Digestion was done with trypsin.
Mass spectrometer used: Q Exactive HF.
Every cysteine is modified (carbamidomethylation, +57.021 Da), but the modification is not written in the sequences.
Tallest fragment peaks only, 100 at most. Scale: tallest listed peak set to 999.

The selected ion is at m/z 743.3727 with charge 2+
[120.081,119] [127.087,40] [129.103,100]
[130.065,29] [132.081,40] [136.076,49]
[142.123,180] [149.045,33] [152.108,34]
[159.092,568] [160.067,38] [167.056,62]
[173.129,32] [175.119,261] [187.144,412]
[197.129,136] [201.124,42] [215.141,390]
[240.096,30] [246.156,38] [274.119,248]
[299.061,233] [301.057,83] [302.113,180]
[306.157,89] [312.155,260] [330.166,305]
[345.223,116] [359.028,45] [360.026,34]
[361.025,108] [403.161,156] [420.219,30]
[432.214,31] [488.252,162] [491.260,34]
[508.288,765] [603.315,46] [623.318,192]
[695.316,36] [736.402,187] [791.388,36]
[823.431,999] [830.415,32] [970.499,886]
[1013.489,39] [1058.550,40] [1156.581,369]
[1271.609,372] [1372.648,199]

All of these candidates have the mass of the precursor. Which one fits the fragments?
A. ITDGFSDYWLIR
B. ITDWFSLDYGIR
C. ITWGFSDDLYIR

Answer: B

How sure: very strong, 99%
Peaks accounted for: imm(F) (120.081) | imm(Y) (136.076) | imm(W) (159.092) | internal-SL-CO (173.129) | y1 (175.119) | a2 (187.144) | b2-H2O (197.129) | internal-SL (201.124) | b2 (215.141) | internal-DW-CO (274.119) | internal-DW (302.113) | b3-H2O (312.155) | b3 (330.166) | y3 (345.223) | internal-TDW (403.161) | y4-NH3 (491.260) | y4 (508.288) | y5 (623.318) | y6 (736.402) | y7 (823.431) | y8 (970.499) | y9 (1156.581) | y10 (1271.609) | y11 (1372.648)